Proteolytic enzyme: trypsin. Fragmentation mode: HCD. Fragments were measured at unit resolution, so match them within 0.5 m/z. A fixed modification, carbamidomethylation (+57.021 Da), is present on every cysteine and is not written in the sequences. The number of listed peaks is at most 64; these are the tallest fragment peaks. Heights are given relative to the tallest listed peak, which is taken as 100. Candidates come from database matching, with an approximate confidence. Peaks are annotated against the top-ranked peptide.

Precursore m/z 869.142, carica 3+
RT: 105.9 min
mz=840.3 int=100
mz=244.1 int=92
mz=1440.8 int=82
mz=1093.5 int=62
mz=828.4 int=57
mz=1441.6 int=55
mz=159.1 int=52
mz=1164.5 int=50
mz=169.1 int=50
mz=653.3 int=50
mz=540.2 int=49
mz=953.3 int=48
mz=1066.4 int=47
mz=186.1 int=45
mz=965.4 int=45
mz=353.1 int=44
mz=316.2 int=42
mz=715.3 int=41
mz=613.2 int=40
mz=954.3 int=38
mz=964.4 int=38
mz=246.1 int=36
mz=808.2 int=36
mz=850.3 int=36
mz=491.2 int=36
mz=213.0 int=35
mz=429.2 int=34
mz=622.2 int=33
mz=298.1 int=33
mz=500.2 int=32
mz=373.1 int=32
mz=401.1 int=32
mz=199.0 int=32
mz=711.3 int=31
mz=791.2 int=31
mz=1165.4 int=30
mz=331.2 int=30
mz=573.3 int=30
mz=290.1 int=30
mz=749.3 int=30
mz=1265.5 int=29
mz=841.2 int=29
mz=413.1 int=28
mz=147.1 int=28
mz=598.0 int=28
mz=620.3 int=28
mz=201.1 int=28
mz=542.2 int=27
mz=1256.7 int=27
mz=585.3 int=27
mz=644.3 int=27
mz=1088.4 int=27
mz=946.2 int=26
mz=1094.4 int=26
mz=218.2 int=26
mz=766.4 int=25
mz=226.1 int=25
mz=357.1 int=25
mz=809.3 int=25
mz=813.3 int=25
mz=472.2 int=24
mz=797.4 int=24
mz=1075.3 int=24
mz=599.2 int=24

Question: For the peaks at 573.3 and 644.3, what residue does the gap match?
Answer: A gap of 71.0 fits alanine (A), residue mass 71.0.

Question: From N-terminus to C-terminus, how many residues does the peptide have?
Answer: 25 residues.

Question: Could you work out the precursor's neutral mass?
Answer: The neutral mass is 2604.404 Da, from (m/z − 1.00728) × 3.

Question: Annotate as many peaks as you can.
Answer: 147.1 = y1, 186.1 = b2, 226.1 = y2-H2O, 244.1 = y2, 357.1 = y3, 573.3 = y5, 620.3 = y12-NH3 2+ or y12-H2O 2+, 644.3 = y6, 711.3 = b7, 715.3 = y7, 828.4 = y8, 840.3 = b8, 841.2 = b8 iso1, 946.2 = b18 2+, 953.3 = b9, 1066.4 = b10, 1256.7 = y12, 1440.8 = y14, 1441.6 = y14 iso1

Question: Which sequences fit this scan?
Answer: NADPAELELIVPSPAFILAAESLPK
Certainty: 99%

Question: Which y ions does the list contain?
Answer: y1, y2, y3, y5, y6, y7, y8, y12 and y14.

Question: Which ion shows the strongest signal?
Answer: The ion observed at m/z 840.3 is b8. It represents the first 8 residues (NADPAELE), charge 1+.

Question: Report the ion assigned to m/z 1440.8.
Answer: The ion at m/z 1440.8 is y14, corresponding to the last 14 residues (PSPAFILAAESLPK), charge 1+.

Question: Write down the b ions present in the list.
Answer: b2, b7, b8, b9, b10 and b18.